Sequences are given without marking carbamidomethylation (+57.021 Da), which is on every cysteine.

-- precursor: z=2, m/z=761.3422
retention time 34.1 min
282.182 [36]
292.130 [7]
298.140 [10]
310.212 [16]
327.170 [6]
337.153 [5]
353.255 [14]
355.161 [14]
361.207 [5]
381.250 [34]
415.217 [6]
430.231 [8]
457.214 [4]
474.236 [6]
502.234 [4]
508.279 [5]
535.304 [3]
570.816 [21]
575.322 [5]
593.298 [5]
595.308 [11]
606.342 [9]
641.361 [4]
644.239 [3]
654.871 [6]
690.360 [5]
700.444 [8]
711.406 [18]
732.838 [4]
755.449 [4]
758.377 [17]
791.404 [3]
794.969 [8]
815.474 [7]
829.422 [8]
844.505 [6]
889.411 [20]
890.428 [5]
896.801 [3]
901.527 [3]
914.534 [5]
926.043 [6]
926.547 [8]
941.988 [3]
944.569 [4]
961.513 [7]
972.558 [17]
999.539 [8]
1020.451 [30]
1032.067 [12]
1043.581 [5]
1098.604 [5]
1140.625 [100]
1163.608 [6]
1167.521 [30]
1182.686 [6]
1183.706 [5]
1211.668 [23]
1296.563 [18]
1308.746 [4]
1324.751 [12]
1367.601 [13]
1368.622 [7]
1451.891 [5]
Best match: GPAEFMMYSFDVK
Confidence in the match: almost certain
Close rivals: nothing close
Mass error: +1.2 ppm
Matched intensity: 27%
Bonds covered: 10 of 12
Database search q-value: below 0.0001
From protein: Uncharacterized protein (MXAN_2100, Q1DAJ5)
Protein's organism: Myxococcus xanthus
Precursor neutral mass: 1520.670 Da
Order not fixed by the main ion series: D11-K13
Peak assignments:
282.182 [36] (?)
292.130 [7] (?)
298.140 [10] (internal-PAE)
310.212 [16] (?)
327.170 [6] (?)
337.153 [5] (b4-H2O)
353.255 [14] (?)
355.161 [14] (b4)
361.207 [5] (y3)
381.250 [34] (?)
415.217 [6] (?)
430.231 [8] (?)
457.214 [4] (?)
474.236 [6] (a5)
502.234 [4] (b5)
508.279 [5] (y4)
535.304 [3] (?)
570.816 [21] (?)
575.322 [5] (?)
593.298 [5] (?)
595.308 [11] (y5)
606.342 [9] (?)
641.361 [4] (?)
644.239 [3] (?)
654.871 [6] (?)
690.360 [5] (?)
700.444 [8] (?)
711.406 [18] (?)
732.838 [4] (y12 2+)
755.449 [4] (?)
758.377 [17] (y6)
791.404 [3] (?)
794.969 [8] (?)
815.474 [7] (?)
829.422 [8] (?)
844.505 [6] (?)
889.411 [20] (y7)
890.428 [5] (?)
896.801 [3] (?)
901.527 [3] (?)
914.534 [5] (?)
926.043 [6] (?)
926.547 [8] (?)
941.988 [3] (?)
944.569 [4] (?)
961.513 [7] (?)
972.558 [17] (?)
999.539 [8] (?)
1020.451 [30] (y8)
1032.067 [12] (?)
1043.581 [5] (?)
1098.604 [5] (?)
1140.625 [100] (?)
1163.608 [6] (?)
1167.521 [30] (y9)
1182.686 [6] (?)
1183.706 [5] (?)
1211.668 [23] (?)
1296.563 [18] (y10)
1308.746 [4] (?)
1324.751 [12] (?)
1367.601 [13] (y11)
1368.622 [7] (?)
1451.891 [5] (?)
Likely also present: VPLAPEVDLEVIAR [z=2] - b3 310.212, b4 381.250, y8 914.534, y10 1140.625, y11 1211.668, y12 1324.751

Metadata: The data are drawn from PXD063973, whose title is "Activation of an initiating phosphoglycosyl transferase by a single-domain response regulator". The biological material was derived from Myxococcus xanthus DK 1622. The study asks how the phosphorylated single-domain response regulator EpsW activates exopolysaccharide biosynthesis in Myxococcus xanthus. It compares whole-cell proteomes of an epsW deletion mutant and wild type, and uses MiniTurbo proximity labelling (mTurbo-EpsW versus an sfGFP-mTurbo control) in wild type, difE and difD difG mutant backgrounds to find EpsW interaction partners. The sample: strain: DK1622 background; material: cells. Proteins were subjected to digestion with trypsin. Tandem mass spectra were obtained on Orbitrap Exploris 480 by means of HCD fragmentation.